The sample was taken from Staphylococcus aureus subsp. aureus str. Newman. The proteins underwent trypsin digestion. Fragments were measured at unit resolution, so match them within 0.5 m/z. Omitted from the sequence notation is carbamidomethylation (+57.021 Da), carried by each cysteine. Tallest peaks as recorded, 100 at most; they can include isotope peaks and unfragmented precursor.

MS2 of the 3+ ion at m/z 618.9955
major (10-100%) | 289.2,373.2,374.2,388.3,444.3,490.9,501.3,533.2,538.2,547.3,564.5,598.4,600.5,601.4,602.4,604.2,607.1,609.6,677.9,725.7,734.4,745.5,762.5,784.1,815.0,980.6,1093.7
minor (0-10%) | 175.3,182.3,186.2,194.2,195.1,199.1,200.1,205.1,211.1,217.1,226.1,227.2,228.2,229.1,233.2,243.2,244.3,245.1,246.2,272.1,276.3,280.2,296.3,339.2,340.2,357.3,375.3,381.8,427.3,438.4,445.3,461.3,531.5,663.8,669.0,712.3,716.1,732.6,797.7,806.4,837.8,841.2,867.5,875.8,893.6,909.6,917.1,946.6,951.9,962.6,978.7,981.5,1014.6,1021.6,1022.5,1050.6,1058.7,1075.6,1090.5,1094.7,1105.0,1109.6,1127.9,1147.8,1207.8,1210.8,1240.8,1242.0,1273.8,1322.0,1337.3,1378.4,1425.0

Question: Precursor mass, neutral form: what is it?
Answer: 1853.965 Da, which is the difference m/z − 1.00728 multiplied by 3.

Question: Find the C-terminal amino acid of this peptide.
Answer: R (arginine).

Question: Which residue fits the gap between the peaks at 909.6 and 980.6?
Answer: gap=71.0; residue=alanine (A); residue mass=71.0

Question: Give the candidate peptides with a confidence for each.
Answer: {"ILEAHDTEALFNLVNR": "firm"}

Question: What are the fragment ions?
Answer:
y2	289.2
y6++ or b7-H2O++	381.8
y3	388.3
b4	427.3
y7++	438.4
b9++	490.9
y4	501.3
b10++	547.3
b5	564.5
y5-NH3	598.4
b12-H2O++	669.0
b12++	677.9
b13-H2O++	725.7
b13++	734.4
y6-NH3	745.5
y6	762.5
b14++	784.1
y14-H2O++ or y14-NH3++	806.4
y14++	815.0
b15++	841.2
y7	875.8
b8	909.6
y8	946.6
b9-H2O	962.6
b9	980.6
b9 isotope	981.5
b10	1093.7
b10 isotope	1094.7
b11	1240.8
b11 isotope	1242.0

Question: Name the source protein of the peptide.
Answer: Uncharacterized protein (NWMN_0335, A0A0H3KEA1), residues 14 to 29.

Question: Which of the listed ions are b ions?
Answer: b4, b5, b8, b9, b10, b11, b12, b13, b14 and b15.